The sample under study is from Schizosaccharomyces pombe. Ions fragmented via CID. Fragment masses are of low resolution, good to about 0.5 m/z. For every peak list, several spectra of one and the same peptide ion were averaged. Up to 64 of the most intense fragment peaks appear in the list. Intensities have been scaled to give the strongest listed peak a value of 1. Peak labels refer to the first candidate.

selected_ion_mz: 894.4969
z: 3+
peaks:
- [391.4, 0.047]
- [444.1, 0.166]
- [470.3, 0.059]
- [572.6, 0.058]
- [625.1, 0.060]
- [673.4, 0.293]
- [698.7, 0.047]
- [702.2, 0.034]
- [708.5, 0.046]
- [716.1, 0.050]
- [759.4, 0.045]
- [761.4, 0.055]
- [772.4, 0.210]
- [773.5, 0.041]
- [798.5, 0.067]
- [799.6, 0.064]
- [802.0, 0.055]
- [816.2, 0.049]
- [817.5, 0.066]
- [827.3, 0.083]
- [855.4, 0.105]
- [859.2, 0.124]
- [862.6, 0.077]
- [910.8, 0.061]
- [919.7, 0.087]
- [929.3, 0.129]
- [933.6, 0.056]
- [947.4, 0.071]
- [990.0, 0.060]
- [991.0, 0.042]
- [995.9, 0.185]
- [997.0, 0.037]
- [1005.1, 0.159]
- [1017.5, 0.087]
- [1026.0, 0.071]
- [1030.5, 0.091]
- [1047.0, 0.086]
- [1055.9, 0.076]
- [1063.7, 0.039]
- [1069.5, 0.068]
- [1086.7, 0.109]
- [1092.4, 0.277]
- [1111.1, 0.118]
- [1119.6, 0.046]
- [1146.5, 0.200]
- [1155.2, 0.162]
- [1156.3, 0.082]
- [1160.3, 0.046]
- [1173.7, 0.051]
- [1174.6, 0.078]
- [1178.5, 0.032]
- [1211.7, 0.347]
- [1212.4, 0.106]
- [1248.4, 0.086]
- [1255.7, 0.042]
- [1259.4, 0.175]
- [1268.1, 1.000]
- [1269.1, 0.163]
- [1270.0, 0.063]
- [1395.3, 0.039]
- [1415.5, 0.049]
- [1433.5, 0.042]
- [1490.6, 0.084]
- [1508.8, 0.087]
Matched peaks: 444.1 y4 | 673.4 y6 +TQ | 772.4 y7 +V | 1086.7 y10 +NTV | 1173.7 y11 +S | 933.6 y17 2+ | 990.0 y18 2+ +L | 816.2 b8 | 929.3 b9 +L | 1092.4 b10 +Y | 1248.4 b12 +GV | 1508.8 b14 +FL | 855.4 b16 2+ +SN | 1005.1 b19 2+ +TVV | 1119.6 b21 2+ +TQ | 1155.2 b22 2+ +A | 1211.7 b23 2+ +L | 1268.1 b24 2+ +I | 1069.5 y10-NH3 | 1490.6 b14-H2O | 995.9 b19-H2O 2+ | 1259.4 b24-H2O 2+ | 773.5 y7 M+1
Match: TNDATSILLYGVFLSNTVVTQALIK
Conf.: 99%
PTMs: none | Formula: C122H201N29O38 | Matched intensity: 58% | Bonds covered: 14 of 24 | Protein: Uncharacterized protein C18.17c (SPCC18.17c, O74867) | Residues: 305-329 | Organism: Schizosaccharomyces pombe